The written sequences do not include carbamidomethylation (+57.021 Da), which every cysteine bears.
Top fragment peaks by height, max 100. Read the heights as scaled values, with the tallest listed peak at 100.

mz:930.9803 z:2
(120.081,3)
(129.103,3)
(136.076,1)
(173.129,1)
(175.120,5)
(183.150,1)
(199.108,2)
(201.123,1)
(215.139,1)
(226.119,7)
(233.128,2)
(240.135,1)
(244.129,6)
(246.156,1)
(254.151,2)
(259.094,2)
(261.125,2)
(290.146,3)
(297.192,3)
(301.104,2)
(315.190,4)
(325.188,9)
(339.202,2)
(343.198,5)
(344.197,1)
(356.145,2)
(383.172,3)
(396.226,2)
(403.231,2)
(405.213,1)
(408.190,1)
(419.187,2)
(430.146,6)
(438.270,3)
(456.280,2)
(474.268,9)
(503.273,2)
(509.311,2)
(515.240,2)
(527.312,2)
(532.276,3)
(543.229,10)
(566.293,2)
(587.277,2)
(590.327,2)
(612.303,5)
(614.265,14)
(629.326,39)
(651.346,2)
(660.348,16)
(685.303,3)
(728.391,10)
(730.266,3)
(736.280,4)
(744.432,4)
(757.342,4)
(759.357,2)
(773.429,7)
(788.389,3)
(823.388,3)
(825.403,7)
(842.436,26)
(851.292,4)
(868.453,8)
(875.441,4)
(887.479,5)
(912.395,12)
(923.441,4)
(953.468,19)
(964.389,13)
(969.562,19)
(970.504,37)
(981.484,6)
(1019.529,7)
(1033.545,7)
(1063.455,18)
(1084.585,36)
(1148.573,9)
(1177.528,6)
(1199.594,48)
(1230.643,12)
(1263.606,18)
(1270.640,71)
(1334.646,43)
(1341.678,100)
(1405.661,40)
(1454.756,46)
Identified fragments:
175.12  y1 +R
290.15  y2 +D
403.23  y3 +L
474.27  y4 +A
660.35  y5 +W
773.43  y6 +L
1033.55  y8 +M(ox)L
1148.57  y9 +D
1263.61  y10 +D
1334.65  y11 +A
1405.66  y12 +A
244.13  b3 +AAT
343.20  b4 +V
456.28  b5 +I
527.31  b6 +A
1084.59  y9-CH4SO
1270.64  y11-CH4SO
1341.68  y12-CH4SO
1454.76  y13-CH4SO
226.12  b3-H2O
325.19  b4-H2O
438.27  b5-H2O
509.31  b6-H2O
Possible peptides: {"AATVIAADDM(ox)LLWALDR": 0.99}
PTMs: oxidation on M10
Molecular formula: C82H133N21O26S
Precursor error: +0.5 ppm
Protein: cAMP-dependent protein kinase regulatory subunit (BN1205_089740, A0A0F7UTU3)
Stretches of unproven order: A1-T3, M10-L11

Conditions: Species listed for the study: Homo sapiens and Toxoplasma gondii RH. Infected human fibroblasts were lysed in cell lysis buffer. Proteins were stacked on a NuPAGE gel and digested in-gel with trypsin. NanoLC-MS/MS used a 200 cm µPAC column, a 360-min gradient and a Q Exactive HF. Sample details: strain: RH AP2XII-1 mAID / AP2XI-2 mAID; material: infected human foreskin fibroblast cells; genotype: AP2XII-1 and AP2XI-2 conditional double knockdown (auxin-inducible degron); treatment: indole-3-acetic acid (AP2 depletion); time: 48 h; medium: DMEM with 10% fetal bovine serum. Protease: trypsin. Source instrument: Q Exactive HF.